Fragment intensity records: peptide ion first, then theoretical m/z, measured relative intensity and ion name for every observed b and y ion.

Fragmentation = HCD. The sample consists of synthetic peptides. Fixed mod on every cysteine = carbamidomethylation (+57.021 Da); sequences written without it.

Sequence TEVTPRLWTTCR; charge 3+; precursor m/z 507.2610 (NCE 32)
175.119 2 y1
231.098 22 b2
330.166 1 b3
436.197 1 y3
545.285 18 y8²⁺
595.809 28 y9²⁺
645.343 100 y10²⁺
709.864 17 y11²⁺
723.324 2 y5
836.408 2 y6

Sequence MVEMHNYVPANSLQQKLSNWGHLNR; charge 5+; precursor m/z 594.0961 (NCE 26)
175.119 2 y1
231.116 5 b2
270.156 2 y4²⁺
289.162 2 y2
298.667 2 y5²⁺
371.654 2 b6²⁺
402.246 5 y3
453.186 8 b7²⁺
502.720 3 b8²⁺
539.305 3 y4
548.786 3 y9²⁺
596.326 8 y5
612.833 3 y10²⁺
622.662 6 y16³⁺
655.013 100 y17³⁺
688.036 5 y18³⁺
740.892 8 y12²⁺
742.301 3 b6
782.406 3 y6
797.434 8 y13²⁺
826.091 2 y21³⁺
840.950 6 y14²⁺
896.449 3 y7
897.972 8 y15²⁺
905.364 30 b7
933.490 7 y16²⁺
982.016 5 y17²⁺
983.481 3 y8
1004.433 7 b8
1096.565 3 y9

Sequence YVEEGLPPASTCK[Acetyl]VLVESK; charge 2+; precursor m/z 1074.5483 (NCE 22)
234.145 1 y2
363.187 6 y3
462.256 2 y4
575.340 2 y5
578.246 5 b5
691.330 50 b6
729.387 67 y13²⁺
785.929 2 y14²⁺
788.383 2 b7
878.961 4 y16²⁺
943.482 4 y17²⁺
956.472 2 b9
1043.504 1 b10
1192.624 6 y10
1360.714 8 y12
1457.767 100 y13
1627.872 2 y15
1785.909 2 b16

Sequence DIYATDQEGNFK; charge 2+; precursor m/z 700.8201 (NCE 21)
147.113 5 y1
229.118 39 b2
294.181 8 y2
392.182 42 b3
408.224 4 y3
463.219 25 b4
465.246 13 y4
469.714 5 y8²⁺
505.233 3 y9²⁺
564.266 9 b5
586.765 100 y10²⁺
594.288 9 y5
643.307 1 y11²⁺
679.293 2 b6
722.347 10 y6
807.352 2 b7
837.374 28 y7
936.395 3 b8
938.421 64 y8
993.416 2 b9
1009.458 54 y9
1107.459 2 b10
1172.522 37 y10
1254.527 2 b11